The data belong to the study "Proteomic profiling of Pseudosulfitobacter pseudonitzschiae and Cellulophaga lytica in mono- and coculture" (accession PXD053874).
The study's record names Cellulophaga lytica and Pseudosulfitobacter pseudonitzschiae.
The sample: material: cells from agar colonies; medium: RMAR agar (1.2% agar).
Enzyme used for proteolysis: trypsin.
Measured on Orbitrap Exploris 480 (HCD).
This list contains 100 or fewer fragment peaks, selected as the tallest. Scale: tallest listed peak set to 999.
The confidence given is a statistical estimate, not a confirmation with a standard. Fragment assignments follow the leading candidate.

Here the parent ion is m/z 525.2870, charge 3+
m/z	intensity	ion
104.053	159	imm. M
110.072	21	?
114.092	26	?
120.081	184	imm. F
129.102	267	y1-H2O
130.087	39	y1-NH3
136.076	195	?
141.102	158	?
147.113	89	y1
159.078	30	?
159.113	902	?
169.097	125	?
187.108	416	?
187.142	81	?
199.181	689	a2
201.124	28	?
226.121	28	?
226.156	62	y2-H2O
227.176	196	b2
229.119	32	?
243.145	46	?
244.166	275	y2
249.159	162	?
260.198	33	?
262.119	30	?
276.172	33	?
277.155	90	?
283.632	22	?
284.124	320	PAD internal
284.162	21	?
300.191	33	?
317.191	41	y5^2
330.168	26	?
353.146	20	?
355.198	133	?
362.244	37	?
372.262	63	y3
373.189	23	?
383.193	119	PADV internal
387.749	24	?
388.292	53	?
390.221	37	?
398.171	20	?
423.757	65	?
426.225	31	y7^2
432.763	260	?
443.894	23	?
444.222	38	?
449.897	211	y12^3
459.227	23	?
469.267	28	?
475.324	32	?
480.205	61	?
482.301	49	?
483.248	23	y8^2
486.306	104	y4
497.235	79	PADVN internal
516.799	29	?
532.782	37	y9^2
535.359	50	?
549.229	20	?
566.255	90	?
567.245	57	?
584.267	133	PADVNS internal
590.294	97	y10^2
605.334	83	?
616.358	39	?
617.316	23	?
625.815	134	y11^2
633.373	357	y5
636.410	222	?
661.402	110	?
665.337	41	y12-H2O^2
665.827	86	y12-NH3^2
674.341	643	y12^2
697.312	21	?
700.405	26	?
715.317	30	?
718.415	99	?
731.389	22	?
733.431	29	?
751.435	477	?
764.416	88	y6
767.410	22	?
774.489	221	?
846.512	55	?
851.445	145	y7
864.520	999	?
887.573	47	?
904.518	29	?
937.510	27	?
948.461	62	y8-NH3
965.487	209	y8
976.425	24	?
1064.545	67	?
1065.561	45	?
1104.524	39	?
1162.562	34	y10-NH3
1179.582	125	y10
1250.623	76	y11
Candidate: LLPADVNSMFNKPK - 0.99
PTMs: none | Elemental formula: C71H116N18O20S | Theoretical neutral mass: 1572.8334 Da | Cleavages seen: 12 of 13 | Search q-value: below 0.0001 | From protein: Oxidoreductase domain protein (Celly_1603, F0RA83) | Position in protein: 355-368 | Organism: Cellulophaga lytica | Measured neutral mass: 1572.839 Da | Residues the ladder does not order: none
Further peaks fit a co-eluting peptide: SVLDTFKLK, charge 2, m/z 525.81; its peaks: b2 187.11, y2 260.20, b3 300.19, y3 388.29, y4 535.36, y5 636.41, y6 751.44, y7 864.52, b8 904.52